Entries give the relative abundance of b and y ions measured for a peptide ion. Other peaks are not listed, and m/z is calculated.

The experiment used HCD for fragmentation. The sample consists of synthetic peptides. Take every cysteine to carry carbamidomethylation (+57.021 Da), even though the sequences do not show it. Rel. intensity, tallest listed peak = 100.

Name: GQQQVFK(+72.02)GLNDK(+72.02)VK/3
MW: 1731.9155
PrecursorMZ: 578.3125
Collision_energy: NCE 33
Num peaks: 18
147.113 32 y(1)
186.087 18 b(2)
246.181 8 y(2)
314.146 11 b(3)
338.187 5 y(5)++
442.204 10 b(4)
446.297 13 y(3)
523.298 14 y(8)++
541.273 16 b(5)
561.324 29 y(4)
596.832 3 y(9)++
675.367 45 y(5)
688.341 7 b(6)
788.451 15 y(6)
845.473 100 y(7)
945.479 5 b(8)
1045.589 19 y(8)
1192.657 9 y(9)

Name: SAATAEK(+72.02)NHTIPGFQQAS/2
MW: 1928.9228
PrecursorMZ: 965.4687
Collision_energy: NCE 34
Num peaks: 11
106.050 17 y(1)
159.076 80 b(2)
177.087 12 y(2)
230.114 16 b(3)
305.146 17 y(3)
731.357 15 b(7)
734.347 100 y(7)
845.400 13 b(8)
982.459 39 b(9)
1083.506 89 b(10)
1196.591 53 b(11)

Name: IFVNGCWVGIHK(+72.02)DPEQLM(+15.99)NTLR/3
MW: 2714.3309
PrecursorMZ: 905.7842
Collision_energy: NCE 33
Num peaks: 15
175.119 30 y(1)
261.160 100 b(2)
288.203 11 y(2)
503.294 10 y(4)
559.287 8 y(9)++
650.329 14 y(5)
763.413 8 y(6)
785.388 12 y(12)++
870.441 12 y(14)++
891.472 8 y(7)
1117.567 46 y(9)
1146.576 17 b(10)
1232.594 29 y(10)
1483.751 9 b(12)
1569.769 22 y(12)

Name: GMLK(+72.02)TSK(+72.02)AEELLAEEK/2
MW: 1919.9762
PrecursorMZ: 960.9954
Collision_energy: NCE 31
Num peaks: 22
147.113 5 y(1)
189.069 6 b(2)
276.155 5 y(2)
476.235 6 y(4)
502.269 4 b(4)
516.266 1 y(9)++
589.319 4 y(5)
666.839 1 b(11)++
690.349 1 b(6)
702.403 2 y(6)
710.364 1 y(12)++
810.422 2 y(13)++
831.446 4 y(7)
932.485 1 y(15)++
961.502 100 b(8)
1031.526 11 y(9)
1090.545 1 b(9)
1231.642 2 y(10)
1318.674 6 y(11)
1419.721 6 y(12)
1445.756 1 b(12)
1619.837 1 y(13)

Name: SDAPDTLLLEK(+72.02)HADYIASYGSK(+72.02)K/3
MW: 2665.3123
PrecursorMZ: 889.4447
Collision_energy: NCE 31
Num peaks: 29
147.113 65 y(1)
203.066 100 b(2)
246.145 10 y(4)++
274.103 75 b(3)
327.676 9 y(5)++
347.229 36 y(2)
486.183 16 b(5)
491.282 30 y(4)
700.315 49 b(7)
732.372 26 b(13)++
741.378 47 y(6)
812.415 48 y(7)
813.399 19 b(8)
871.418 100 b(15)++
925.499 19 y(8)
926.483 30 b(9)
927.468 60 y(15)++
927.960 49 b(16)++
984.010 69 y(16)++
1040.552 27 y(17)++
1055.526 2 b(10)
1088.562 76 y(9)
1091.076 10 y(18)++
1197.115 45 y(20)++
1203.589 20 y(10)
1274.626 36 y(11)
1411.685 12 y(12)
1741.828 5 b(15)
1853.928 3 y(15)

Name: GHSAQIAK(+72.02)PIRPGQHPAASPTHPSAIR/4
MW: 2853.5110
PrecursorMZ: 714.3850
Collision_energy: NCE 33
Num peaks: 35
175.119 16 y(1)
195.088 100 b(2)
272.166 15 y(5)++
282.120 30 b(3)
340.696 12 y(6)++
353.157 7 b(4)
439.746 11 y(8)++
481.215 9 b(5)
483.262 10 y(9)++
543.325 60 y(5)
594.299 5 b(6)
602.825 53 y(12)++
606.996 4 b(17)+++
664.029 5 y(19)+++
680.384 10 y(6)
754.414 6 y(21)+++
757.415 6 b(14)++
781.432 6 y(7)
792.108 12 y(22)+++
825.945 11 b(15)++
834.794 8 y(23)+++
858.474 10 y(24)+++
865.453 7 b(8)
878.484 46 y(8)
887.484 20 y(25)+++
965.516 26 y(9)
995.540 41 y(19)++
1036.553 38 y(10)
1037.551 19 b(20)++
1095.598 14 y(20)++
1107.591 14 y(11)
1131.117 22 y(21)++
1156.604 10 b(22)++
1187.659 10 y(22)++
1204.643 20 y(12)

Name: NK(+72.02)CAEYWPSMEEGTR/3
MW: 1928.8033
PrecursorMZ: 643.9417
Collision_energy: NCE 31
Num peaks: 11
175.119 20 y(1)
276.167 100 y(2)
315.166 41 b(2)
333.188 11 y(3)
453.703 71 y(8)++
462.231 39 y(4)
591.273 21 y(5)
628.274 4 y(10)++
722.314 17 y(6)
809.346 59 y(7)
906.399 77 y(8)

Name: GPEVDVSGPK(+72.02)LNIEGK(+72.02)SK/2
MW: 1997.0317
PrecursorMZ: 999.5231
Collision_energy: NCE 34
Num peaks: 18
147.113 7 y(1)
155.081 28 b(2)
234.145 15 y(2)
284.124 62 b(3)
383.193 12 b(4)
434.261 7 y(3)
491.282 27 y(4)
498.219 100 b(5)
597.288 13 b(6)
620.325 24 y(5)
733.409 11 y(6)
847.452 26 y(7)
960.536 16 y(8)
1257.705 23 y(10)
1314.726 35 y(11)
1401.758 36 y(12)
1500.827 10 y(13)
1615.854 14 y(14)

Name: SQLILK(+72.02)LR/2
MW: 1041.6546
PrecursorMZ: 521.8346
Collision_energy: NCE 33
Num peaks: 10
175.119 34 y(1)
216.098 80 b(2)
288.203 15 y(2)
329.182 32 b(3)
357.747 2 y(5)++
442.266 8 b(4)
488.319 20 y(3)
601.403 69 y(4)
714.487 71 y(5)
827.571 100 y(6)

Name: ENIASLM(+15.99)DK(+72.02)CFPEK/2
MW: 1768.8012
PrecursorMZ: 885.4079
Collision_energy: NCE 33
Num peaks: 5
147.113 100 y(1)
244.093 57 b(2)
357.177 11 b(3)
373.208 24 y(3)
520.277 10 y(4)

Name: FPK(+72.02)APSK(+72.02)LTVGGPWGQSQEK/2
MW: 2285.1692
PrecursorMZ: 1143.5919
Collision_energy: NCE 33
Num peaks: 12
147.113 15 y(1)
245.128 20 b(2)
445.245 100 b(3)
491.246 21 y(4)
516.282 39 b(4)
676.326 27 y(6)
900.483 13 b(7)
959.458 19 y(8)
1016.480 23 y(9)
1073.501 43 y(10)
1172.569 11 y(11)
1273.617 11 y(12)

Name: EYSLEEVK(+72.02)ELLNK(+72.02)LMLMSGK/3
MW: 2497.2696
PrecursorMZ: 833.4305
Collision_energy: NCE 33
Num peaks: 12
147.113 65 y(1)
293.113 100 b(2)
380.145 89 b(3)
493.229 22 b(4)
622.272 20 b(5)
751.314 20 b(6)
850.383 16 b(7)
979.531 46 y(8)
982.500 24 b(15)++
1050.499 12 b(8)
1179.542 14 b(9)
1292.626 16 b(10)

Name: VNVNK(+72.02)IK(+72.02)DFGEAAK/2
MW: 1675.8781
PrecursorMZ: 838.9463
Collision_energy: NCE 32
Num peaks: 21
147.113 36 y(1)
214.119 100 b(2)
218.150 16 y(2)
289.187 17 y(3)
313.187 25 b(3)
369.177 9 y(7)++
427.230 6 b(4)
475.251 10 y(5)
622.320 37 y(6)
625.835 4 y(10)++
627.346 14 b(5)
682.856 9 y(11)++
737.346 31 y(7)
740.430 5 b(6)
789.412 1 y(13)++
937.463 52 y(8)
940.546 4 b(7)
1050.547 54 y(9)
1250.663 15 y(10)
1364.706 25 y(11)
1463.774 2 y(12)

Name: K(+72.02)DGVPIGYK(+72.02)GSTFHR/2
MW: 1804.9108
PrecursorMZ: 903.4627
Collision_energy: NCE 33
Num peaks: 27
175.119 8 y(1)
312.178 3 y(2)
316.150 24 b(2)
370.203 1 b(7)++
373.172 50 b(3)
452.735 1 y(7)++
459.246 2 y(3)
472.240 8 b(4)
534.267 1 y(8)++
560.294 2 y(4)
562.778 3 y(9)++
569.293 1 b(5)
619.320 2 y(10)++
647.326 2 y(5)
667.846 17 y(11)++
682.377 1 b(6)
704.347 14 y(6)
717.380 1 y(12)++
745.891 1 y(13)++
904.464 15 y(7)
1067.527 6 y(8)
1124.548 33 y(9)
1237.632 6 y(10)
1334.685 100 y(11)
1433.754 1 y(12)
1490.775 3 y(13)
1605.802 2 y(14)